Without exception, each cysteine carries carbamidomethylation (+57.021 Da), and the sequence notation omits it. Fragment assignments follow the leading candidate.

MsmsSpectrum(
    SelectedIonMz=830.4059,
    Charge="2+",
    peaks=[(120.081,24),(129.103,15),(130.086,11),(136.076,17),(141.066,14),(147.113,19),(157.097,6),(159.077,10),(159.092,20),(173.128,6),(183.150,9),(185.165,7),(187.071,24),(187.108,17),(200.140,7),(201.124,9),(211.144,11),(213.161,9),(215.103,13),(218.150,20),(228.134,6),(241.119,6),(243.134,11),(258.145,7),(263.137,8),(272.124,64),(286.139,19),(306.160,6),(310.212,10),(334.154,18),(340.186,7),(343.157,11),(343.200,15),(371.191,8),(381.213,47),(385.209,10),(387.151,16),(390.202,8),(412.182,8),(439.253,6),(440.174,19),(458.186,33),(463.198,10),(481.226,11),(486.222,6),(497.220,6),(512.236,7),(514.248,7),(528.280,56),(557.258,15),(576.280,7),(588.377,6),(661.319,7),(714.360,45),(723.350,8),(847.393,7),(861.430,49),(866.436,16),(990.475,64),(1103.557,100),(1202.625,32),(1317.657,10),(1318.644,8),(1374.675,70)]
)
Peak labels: 1103.56 -> y8 | 1374.68 -> y11 | 272.12 -> internal DVG | 990.48 -> y7 | 528.28 -> y4 | 861.43 -> y6 | 381.21 -> y3 | 714.36 -> y5 | 458.19 -> b5 | 1202.63 -> y9 | 120.08 -> imm F | 187.07 -> b2 | 159.09 -> imm W | 218.15 -> y2 | 286.14 -> b3 | 147.11 -> y1 | 440.17 -> b5-H2O | 334.15 -> internal FW | 136.08 -> imm Y | 187.11 -> internal DV-CO | 387.15 -> internal DVGD | 557.26 -> b6 | 129.10 -> y1-H2O | 215.10 -> internal DV | 481.23 -> internal FWF | 243.13 -> internal LE | 130.09 -> y1-NH3 | 1317.66 -> y10 | 159.08 -> a2 | 463.20 -> internal EFW | 385.21 -> internal GDVL | 213.16 -> internal VL | 201.12 -> y2-NH3 | 390.20 -> internal LEF | 371.19 -> internal VGDV | 576.28 -> internal LEFW | 258.15 -> a3 | 185.17 -> internal VL-CO | 200.14 -> y2-H2O | 497.22 -> internal WFY | 157.10 -> internal VG | 306.16 -> internal FW-CO
Proposed peptide: ADVGDVLEFWFYAK
Reliability: 99%
Next best: none
PTMs: none; Molecular formula: C81H110N16O22; Monoisotopic mass: 1658.7981 Da; Precursor mass error: -0.5 ppm; Bonds covered: 12 of 13; Protein match: Phytocyanin domain-containing protein (SMACR_01105, A0A8S8ZU43); Taxon: Sordaria macrospora; Precursor neutral mass: 1658.797 Da; Order taken from the database: A1-D2

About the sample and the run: The sample under study is from Sordaria macrospora. Conditions of this sample: material: mycelium; medium: biomalt maize medium (BMM), liquid; time: 3 days growth; extract: anti-TagRFP-T pulldown, in-gel tryptic digest. Enzymatic digestion was performed using trypsin. What were the spectra measured on? Q Exactive HF. Fragment m/z values are singly charged equivalents where a charge could be assigned, and as recorded otherwise.